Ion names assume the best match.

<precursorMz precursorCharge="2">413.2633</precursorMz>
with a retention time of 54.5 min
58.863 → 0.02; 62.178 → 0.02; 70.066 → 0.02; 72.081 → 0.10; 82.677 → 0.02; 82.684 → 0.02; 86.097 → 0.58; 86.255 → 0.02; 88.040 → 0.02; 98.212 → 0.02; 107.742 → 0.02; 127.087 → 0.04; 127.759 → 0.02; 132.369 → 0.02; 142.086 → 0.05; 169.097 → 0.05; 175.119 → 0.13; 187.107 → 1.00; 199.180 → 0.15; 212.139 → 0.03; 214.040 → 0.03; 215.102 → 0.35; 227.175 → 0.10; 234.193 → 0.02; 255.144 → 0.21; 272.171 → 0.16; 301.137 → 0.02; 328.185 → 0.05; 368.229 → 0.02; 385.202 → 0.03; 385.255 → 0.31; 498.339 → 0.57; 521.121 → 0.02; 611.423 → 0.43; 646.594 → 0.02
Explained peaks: immonium P at 70.066; immonium V at 72.081; immonium L/I at 86.097; a1 at 88.040; y1 at 175.119; a2 at 187.107; int IL-CO at 199.180; b2 at 215.102; int IL at 227.175; y2-NH3 at 255.144; y2 at 272.171; b3 at 328.185; y3-NH3 at 368.229; y3 at 385.255; y4 at 498.339; y5 at 611.423
Peptide: DVILLPR
Match probability: 99%
Elemental formula: C38H68N10O10 | Bonds covered: 5 of 6 | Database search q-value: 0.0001 | Protein: Multicopper oxidase (ASPBRDRAFT_197903, A0A1L9UEW8) | Measured neutral mass: 824.512 Da | Residues the ladder does not order: D1-V2

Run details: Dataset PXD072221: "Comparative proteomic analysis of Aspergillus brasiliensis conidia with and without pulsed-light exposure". Biological source: Aspergillus brasiliensis CBS 101740. Sample conditions: strain: CBS 101740; material: conidia; treatment: pulsed light; dose: 1.24 J/cm2. The protease used was trypsin. MS/MS acquired on Q Exactive HF.